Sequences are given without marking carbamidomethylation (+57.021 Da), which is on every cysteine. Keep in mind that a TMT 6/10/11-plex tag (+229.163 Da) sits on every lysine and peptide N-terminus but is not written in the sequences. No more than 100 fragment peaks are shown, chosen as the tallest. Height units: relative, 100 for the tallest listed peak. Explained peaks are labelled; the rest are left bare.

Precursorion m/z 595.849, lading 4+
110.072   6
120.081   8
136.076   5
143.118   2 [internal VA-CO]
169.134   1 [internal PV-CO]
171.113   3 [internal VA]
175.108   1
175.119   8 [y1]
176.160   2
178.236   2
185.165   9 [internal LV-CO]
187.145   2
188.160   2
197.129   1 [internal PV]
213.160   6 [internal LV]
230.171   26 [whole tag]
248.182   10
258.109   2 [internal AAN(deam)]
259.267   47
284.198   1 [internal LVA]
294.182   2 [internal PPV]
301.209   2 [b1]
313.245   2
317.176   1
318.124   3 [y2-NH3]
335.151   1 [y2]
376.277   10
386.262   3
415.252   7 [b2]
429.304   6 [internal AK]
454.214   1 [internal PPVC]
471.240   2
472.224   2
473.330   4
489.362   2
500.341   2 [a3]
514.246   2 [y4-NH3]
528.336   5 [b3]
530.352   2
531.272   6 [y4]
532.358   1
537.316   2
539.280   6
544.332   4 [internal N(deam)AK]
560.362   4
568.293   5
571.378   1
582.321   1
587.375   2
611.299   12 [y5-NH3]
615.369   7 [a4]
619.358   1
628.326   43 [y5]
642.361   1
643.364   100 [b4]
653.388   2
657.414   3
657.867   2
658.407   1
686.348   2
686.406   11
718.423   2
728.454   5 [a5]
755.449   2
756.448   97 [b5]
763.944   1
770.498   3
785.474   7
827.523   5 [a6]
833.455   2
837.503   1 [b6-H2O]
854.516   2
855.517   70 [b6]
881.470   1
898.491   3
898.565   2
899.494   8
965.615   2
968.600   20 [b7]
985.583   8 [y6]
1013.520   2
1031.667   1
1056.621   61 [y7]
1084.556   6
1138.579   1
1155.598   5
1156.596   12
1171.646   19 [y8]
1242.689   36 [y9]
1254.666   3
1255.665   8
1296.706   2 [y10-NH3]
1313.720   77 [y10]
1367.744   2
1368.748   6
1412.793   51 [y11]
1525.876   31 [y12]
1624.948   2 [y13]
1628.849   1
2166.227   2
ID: ANLDLVLVAAN(deam)AKPPVCR (near certain)
Mods: deamidation on N11
Elemental formula: C100[13C]8H184N26[15N]2O29S
Intensity explained: 75%
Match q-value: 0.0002
From protein: Translation initiation factor IF-3 (infC, P55872)
Protein's organism: Bacillus subtilis
Measured neutral mass: 2379.367 Da

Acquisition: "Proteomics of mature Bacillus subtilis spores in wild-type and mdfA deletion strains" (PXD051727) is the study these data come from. The sample was taken from Bacillus subtilis PY79. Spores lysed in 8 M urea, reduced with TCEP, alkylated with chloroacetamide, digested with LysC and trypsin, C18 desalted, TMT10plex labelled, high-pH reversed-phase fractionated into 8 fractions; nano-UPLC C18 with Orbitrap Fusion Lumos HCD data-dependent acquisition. Sample conditions: strain: PY79; material: mature spores; extract: high pH reversed-phase peptide fraction; fraction: 6. Digested with trypsin.